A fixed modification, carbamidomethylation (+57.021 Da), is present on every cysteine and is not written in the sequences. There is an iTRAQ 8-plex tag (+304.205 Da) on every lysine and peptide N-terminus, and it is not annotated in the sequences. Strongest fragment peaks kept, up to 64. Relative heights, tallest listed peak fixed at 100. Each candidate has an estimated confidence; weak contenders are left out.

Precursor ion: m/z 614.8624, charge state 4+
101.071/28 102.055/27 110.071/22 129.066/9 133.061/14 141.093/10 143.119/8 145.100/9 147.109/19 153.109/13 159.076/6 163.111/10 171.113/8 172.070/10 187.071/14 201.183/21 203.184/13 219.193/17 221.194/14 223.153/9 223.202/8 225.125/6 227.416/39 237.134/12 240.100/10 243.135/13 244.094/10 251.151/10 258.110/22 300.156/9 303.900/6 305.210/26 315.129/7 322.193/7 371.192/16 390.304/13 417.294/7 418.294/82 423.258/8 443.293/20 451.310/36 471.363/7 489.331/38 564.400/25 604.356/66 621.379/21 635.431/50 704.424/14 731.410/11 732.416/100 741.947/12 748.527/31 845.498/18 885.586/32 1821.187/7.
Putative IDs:
1. IADQLEAGLEQVHLALK (almost certain, 99%)
Molecular formula: C96[13C]14H186N28[15N]2O32 | Matched intensity: 71% | Order taken from the database: A7-L9, E10-V12
Annotated peaks: y1 = 451.310, y2 = 564.400, y3 = 635.431, y4 = 748.527, y5 = 885.586, y5 2+ = 443.293, y8 2+ = 621.379, y11 2+ = 741.947, b1 = 418.294, b2 = 489.331, b3 = 604.356, b4 = 732.416, b5 = 845.498, a1 = 390.304, a4 = 704.424, int AG = 129.066, int AD-CO = 159.076, int GL = 171.113, int AD = 187.071, int HL-CO = 223.153, int VH = 237.134, int DQ = 244.094, int HL = 251.151, int GLE = 300.156, int ADQ = 315.129, int QLE = 371.192, immonium Q = 101.071, immonium E = 102.055, immonium H = 110.071, cleaved tag = 305.210

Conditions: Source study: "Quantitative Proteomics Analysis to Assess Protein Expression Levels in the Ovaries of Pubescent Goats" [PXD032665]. Sample: Capra hircus. The sample: strain: Anhui white goat; material: ovary; itraq mix: prepubertal and pubertal ovaries. The proteins underwent trypsin digestion. The experiment used Q Exactive HF as its mass spectrometer.